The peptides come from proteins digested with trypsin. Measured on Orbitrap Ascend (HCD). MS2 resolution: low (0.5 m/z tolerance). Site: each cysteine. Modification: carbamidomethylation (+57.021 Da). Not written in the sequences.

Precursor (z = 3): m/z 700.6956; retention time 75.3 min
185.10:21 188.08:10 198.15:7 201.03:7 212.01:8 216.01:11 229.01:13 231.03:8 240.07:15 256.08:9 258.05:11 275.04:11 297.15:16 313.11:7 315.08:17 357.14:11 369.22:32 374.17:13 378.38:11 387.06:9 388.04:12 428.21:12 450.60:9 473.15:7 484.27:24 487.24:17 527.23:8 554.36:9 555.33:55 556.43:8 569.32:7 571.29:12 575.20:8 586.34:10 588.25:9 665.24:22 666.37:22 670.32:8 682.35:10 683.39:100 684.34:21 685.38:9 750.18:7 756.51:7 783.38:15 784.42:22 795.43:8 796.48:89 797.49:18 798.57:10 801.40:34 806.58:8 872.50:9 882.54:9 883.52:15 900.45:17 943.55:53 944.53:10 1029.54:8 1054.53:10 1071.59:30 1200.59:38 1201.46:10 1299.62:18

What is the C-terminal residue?
R (arginine).

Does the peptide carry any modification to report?
Modified: yes (a heavy SILAC label on R18).

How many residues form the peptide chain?
Number of residues: 18.

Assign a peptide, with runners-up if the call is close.
NTVLCNVVEQFLQADLAR[+10.0083], 99%

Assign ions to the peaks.
185.10 is y1, 188.08 is a2, 198.15 is b2-H2O, 216.01 is b2, 256.08 is y2, 297.15 is b3-H2O, 315.08 is b3, 369.22 is y3, 428.21 is b4, 484.27 is y4, 527.23 is y9-H2O(2+), 555.33 is y5, 556.43 is y5+i, 571.29 is b5-NH3, 588.25 is b5, 666.37 is y6-NH3, 683.39 is y6, 783.38 is b7-H2O, 784.42 is b7-NH3, 796.48 is y7, 797.49 is y7+i, 801.40 is b7, 872.50 is a8, 882.54 is b8-H2O, 883.52 is b8-NH3, 900.45 is b8, 943.55 is y8, 944.53 is y8+i, 1029.54 is b9, 1054.53 is y9-NH3, 1071.59 is y9, 1200.59 is y10, 1201.46 is y10+i, 1299.62 is y11